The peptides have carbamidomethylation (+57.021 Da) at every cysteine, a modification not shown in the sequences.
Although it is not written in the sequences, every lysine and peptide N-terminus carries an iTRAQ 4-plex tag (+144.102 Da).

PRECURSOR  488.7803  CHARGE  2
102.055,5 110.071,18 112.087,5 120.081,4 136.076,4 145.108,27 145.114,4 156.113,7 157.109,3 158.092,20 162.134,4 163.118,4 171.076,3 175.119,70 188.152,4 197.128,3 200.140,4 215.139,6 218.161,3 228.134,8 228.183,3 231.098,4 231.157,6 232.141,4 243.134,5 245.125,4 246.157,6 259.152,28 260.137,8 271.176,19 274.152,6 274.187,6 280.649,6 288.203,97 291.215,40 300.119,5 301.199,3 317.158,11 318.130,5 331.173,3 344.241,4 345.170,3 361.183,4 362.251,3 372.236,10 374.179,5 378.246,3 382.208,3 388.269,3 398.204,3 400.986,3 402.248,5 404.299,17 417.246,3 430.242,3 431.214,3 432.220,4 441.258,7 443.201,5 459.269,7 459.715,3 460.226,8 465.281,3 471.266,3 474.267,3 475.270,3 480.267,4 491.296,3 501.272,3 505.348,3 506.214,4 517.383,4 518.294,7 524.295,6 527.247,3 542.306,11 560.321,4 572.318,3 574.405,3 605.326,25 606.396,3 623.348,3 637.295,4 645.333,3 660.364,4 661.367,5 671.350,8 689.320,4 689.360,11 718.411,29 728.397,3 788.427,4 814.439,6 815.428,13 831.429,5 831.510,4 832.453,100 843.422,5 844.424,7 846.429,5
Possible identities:
1. NISTEIR: 85%
2. NLSTEIR: 15%
Formula: C38[13C]3H73N12[15N]O14 | Calculated monoisotopic mass: 975.5471 Da | Precursor mass error: -1.1 ppm | Matched intensity: 49% | Observed mass: 975.546 Da | Stretches of unproven order: none
Annotation (best match):
175.119 → y1 +R
288.203 → y2 +I
417.246 → y3 +E
518.294 → y4 +T
605.326 → y5 +S
718.411 → y6 +I
259.152 → b1 +N
372.236 → b2 +I
459.269 → b3 +S
560.321 → b4 +T
689.360 → b5 +E
157.109 → y1-H2O
158.092 → y1-NH3
271.176 → y2-NH3
501.272 → y4-NH3
441.258 → b3-H2O
542.306 → b4-H2O
671.350 → b5-H2O
231.157 → a1
344.241 → a2
661.367 → a5
480.267 → parent-NH3++
215.139 → internal EI-CO
231.098 → internal TE
243.134 → internal EI
300.119 → internal STE-H2O
318.130 → internal STE
431.214 → internal ISTE
102.055 → E immonium
112.087 → R-NH3 immonium
145.108 → intact tag

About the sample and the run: The sample comes from Mus musculus. Sample details: material: sperm; itraq mix: Cmtm4 knockout and wild type. The sample was digested using trypsin. The instrument used was Q Exactive.